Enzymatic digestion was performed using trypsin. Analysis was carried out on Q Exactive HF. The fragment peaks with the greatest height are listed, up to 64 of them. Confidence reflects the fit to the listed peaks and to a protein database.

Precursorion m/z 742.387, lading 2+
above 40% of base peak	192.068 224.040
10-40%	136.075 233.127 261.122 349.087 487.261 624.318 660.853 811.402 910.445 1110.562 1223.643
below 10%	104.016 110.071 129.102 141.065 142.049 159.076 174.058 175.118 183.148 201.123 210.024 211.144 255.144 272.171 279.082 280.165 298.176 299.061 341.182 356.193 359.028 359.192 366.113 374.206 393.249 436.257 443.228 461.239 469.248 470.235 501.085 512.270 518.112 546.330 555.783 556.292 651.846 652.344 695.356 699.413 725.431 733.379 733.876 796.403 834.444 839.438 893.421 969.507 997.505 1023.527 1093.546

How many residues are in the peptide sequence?
Its length is 13 residues.

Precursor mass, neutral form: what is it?
1482.759 Da [(m/z − 1.00728) × 2].

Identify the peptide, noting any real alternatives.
{"YPLSLNTAHPTNR": "99%"}

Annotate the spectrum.
Imm-H = 110.071 | Imm-Y = 136.075 | y1+ = 175.118 | internal PL-CO = 183.148 | internal LS = 201.123 | internal PL = 211.144 | a2+ = 233.127 | b2+ = 261.122 | internal PLS-H2O = 280.165 | internal PLS = 298.176 | b3-H2O+ = 356.193 | b3+ = 374.206 | b4-H2O+ = 443.228 | b4+ = 461.239 | y4-H2O+ = 469.248 | y4-NH3+ = 470.235 | y4+ = 487.261 | y9++ = 512.270 | y10++ = 555.783 | y5+ = 624.318 | y12-H2O++ = 651.846 | y12-NH3++ = 652.344 | y12++ = 660.853 | y6+ = 695.356 | precursor-H2O++ = 733.379 | precursor-NH3++ = 733.876 | y7+ = 796.403 | y8-NH3+ = 893.421 | y8+ = 910.445 | a9+ = 969.507 | b9+ = 997.505 | y9+ = 1023.527 | y10+ = 1110.562 | y11+ = 1223.643

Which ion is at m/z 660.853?
m/z 660.853 represents y12++, namely the last 12 residues (PLSLNTAHPTNR), charge 2+.